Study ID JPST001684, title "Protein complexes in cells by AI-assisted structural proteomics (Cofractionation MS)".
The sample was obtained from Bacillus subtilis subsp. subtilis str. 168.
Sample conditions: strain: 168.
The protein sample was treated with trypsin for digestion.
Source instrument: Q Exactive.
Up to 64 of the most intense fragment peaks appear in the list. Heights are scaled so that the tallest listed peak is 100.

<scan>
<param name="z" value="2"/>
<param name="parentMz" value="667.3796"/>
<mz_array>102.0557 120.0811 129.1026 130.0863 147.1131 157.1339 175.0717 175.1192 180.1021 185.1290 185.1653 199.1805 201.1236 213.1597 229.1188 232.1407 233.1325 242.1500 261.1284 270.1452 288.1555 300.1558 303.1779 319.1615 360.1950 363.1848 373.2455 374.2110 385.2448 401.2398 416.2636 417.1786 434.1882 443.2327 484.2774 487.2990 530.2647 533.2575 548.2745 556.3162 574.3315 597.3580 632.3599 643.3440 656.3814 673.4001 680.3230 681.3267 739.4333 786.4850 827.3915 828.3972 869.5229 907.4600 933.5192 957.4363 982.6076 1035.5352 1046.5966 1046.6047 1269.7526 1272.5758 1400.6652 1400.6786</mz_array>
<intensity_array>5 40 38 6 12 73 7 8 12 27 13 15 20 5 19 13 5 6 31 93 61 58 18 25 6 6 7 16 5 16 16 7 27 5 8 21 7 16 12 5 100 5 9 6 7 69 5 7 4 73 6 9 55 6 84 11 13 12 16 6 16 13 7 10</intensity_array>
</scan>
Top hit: SSLIM(ox)LVSALAGR
Estimated confidence: 99%
Modified residues: oxidation on M5
Formula: C57H104N16O18S
Calculated mass: 1332.7435 Da
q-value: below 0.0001
Source protein: S-adenosylmethionine:tRNA ribosyltransferase-isomerase (queA, O32054)
Protein's organism: Bacillus subtilis
Annotated peaks:
ion	m/z
internal AL-CO	157.1339
b2	175.0717
y1	175.1192
internal AL	185.1290
internal LV-CO	185.1653
internal SL	201.1236
internal LV	213.1597
y2	232.1407
internal IM(ox)-CO	233.1325
internal LAG	242.1500
internal IM(ox)	261.1284
b3-H2O	270.1452
b3	288.1555
y3	303.1779
internal M(ox)LV	360.1950
a4	373.2455
internal LIM(ox)	374.2110
b4	401.2398
y4	416.2636
b5-CH4SO	484.2774
y5	487.2990
b5-H2O	530.2647
b5	548.2745
y6-H2O	556.3162
y6	574.3315
b6-CH4SO	597.3580
b6-H2O	643.3440
y7	673.4001
y8	786.4850
y9-CH4SO	869.5229
y9	933.5192
y10-CH4SO	982.6076
y10	1046.6047